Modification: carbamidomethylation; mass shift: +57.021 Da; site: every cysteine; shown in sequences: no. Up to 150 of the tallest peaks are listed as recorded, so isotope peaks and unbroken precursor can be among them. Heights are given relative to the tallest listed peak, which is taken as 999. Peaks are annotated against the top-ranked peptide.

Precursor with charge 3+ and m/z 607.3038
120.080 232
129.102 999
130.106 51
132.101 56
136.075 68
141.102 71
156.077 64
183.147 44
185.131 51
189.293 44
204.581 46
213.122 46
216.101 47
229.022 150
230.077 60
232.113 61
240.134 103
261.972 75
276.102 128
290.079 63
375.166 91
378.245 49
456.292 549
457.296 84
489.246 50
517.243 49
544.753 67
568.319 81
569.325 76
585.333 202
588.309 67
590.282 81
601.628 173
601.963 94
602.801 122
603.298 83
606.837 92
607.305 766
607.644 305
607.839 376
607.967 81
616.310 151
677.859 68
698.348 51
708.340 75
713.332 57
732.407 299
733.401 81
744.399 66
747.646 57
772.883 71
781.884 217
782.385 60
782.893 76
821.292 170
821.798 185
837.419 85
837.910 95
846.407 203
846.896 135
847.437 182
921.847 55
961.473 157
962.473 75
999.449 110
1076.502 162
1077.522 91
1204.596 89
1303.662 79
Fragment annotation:
* 132.101 = y(1)
* 456.292 = y(4)
* 585.333 = y(5)
* 732.407 = y(6)
* 847.437 = y(7)
* 961.473 = y(8)
* 1076.502 = y(9)
* 1204.596 = y(10)
* 602.801 = y(10)++
* 1303.662 = y(11)
* 781.884 = y(13)++
* 846.407 = y(14)++
* 517.243 = b(4)
* 616.310 = b(5)
* 744.399 = b(6)
* 544.753 = b(9)++
* 772.883 = y(13)-H2O++
* 240.134 = b(2)-H2O
* 489.246 = a(4)
* 601.628 = precursor-NH3+++
* 607.305 = precursor+++
* 230.077 = DN internal
* 290.079 = EC internal
* 120.080 = F immonium
* 457.296 = y(4) isotope
* 601.963 = precursor-NH3+++ isotope
* 603.298 = y(10)++ isotope
* 607.644 = precursor+++ isotope
* 782.385 = y(13)++ isotope
* 782.893 = y(13)++ 2nd isotope
* 962.473 = y(8) isotope
First choice: KECVVKDNDFEPRAL
P(correct): 0.99
Not ruled out: nothing close
Monoisotopic mass: 1818.8934 Da | Bonds covered: 11 of 14 | Organism: Homo sapiens | Neutral mass: 1818.890 Da | Residues the ladder does not order: C3-V4, P12-A14

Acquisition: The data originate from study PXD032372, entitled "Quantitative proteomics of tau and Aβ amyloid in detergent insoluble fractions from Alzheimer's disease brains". The sample was obtained from Homo sapiens. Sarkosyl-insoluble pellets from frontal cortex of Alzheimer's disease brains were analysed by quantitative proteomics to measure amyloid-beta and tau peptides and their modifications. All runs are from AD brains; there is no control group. The proteins had been digested by Lys-N. Precursors were fragmented using HCD; instrument: Orbitrap Eclipse.